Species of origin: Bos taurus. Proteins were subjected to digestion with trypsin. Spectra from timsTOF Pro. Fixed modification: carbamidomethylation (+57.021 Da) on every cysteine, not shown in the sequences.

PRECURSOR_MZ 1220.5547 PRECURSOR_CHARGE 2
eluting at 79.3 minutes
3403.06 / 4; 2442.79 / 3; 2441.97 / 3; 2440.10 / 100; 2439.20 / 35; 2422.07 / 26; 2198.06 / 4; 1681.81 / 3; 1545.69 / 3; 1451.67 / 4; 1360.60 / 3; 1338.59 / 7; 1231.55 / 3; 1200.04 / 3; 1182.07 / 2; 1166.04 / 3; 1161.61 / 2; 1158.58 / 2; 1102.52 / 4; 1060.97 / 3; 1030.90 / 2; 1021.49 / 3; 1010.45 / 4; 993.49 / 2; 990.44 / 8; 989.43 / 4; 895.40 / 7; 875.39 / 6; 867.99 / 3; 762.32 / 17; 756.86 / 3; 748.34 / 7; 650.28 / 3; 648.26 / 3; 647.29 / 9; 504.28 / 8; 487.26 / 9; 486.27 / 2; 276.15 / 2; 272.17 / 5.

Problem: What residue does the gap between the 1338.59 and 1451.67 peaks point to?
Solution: Observed 113.08, residue mass 113.08, matched to leucine or isoleucine (L/I).

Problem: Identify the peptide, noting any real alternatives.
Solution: TAFLAEDFNAEEINLDCTNPR
Match probability: 99%
Could also be: nothing close

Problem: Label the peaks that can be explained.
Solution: 272.17 y2 | 486.27 b5-H2O | 487.26 y4 | 504.28 b5 | 647.29 y5 | 748.34 b7 | 762.32 y6 | 875.39 y7 | 895.40 b8 | 989.43 y8 | 1060.97 y18²⁺ | 1102.52 y9 | 1231.55 y10 | 1338.59 b12 | 1360.60 y11 | 1451.67 b13 | 1545.69 y13